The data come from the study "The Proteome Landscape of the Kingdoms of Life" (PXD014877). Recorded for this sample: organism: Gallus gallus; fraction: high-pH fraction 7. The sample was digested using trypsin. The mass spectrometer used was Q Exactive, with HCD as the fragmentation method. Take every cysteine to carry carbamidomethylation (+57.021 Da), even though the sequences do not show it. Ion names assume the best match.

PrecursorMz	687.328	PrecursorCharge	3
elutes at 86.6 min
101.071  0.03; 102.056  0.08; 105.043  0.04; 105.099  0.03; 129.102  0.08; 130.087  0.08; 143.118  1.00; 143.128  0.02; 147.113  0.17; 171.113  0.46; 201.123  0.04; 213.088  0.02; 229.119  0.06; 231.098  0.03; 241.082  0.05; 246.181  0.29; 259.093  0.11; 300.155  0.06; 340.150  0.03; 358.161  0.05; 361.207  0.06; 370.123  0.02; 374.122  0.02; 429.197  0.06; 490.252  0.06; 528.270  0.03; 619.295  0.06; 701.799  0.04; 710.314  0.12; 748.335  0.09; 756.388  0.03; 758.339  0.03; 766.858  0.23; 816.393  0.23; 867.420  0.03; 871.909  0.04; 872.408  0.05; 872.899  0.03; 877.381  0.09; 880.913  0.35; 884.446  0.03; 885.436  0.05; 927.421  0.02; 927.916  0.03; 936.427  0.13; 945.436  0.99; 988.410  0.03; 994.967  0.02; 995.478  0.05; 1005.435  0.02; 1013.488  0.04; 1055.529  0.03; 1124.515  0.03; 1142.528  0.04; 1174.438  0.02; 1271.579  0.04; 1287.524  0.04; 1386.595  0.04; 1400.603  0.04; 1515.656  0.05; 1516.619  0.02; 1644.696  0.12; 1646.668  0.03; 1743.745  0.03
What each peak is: 147.113 y1 +K, 246.181 y2 +V, 361.207 y3 +D, 490.252 y4 +E, 619.295 y5 +E, 748.335 y6 +E, 877.381 y7 +E, 1005.435 y8 +Q, 710.314 y11++ +REE, 766.858 y12++ +I, 816.393 y13++ +V, 880.913 y14++ +E, 945.436 y15++ +E, 994.967 y16++ +V, 171.113 b2 +AV, 300.155 b3 +E, 429.197 b4 +E, 528.270 b5 +V, 1055.529 b9, 129.102 y1-H2O, 130.087 y1-NH3, 988.410 y8-NH3, 701.799 y11-NH3++, 758.339 y12-NH3++, 871.909 y14-H2O++, 872.408 y14-NH3++, 936.427 y15-H2O++, 143.118 a2, 201.123 int. VE-CO, 229.119 int. VE, 231.098 int. EE-CO, 241.082 int. EE-H2O, 259.093 int. EE, 340.150 int. VEE-H2O, 358.161 int. VEE, 374.122 int. EED, 101.071 imm Q, 102.056 imm E
Leading candidate: AVEEVIREEQEEEEDVK
P(correct): 99%
Mods: none; Chemical formula: C85H138N22O37; Intensity explained: 85%; Organism: Gallus gallus; Measured neutral mass: 2058.962 Da; Residues the ladder does not order: R7-E9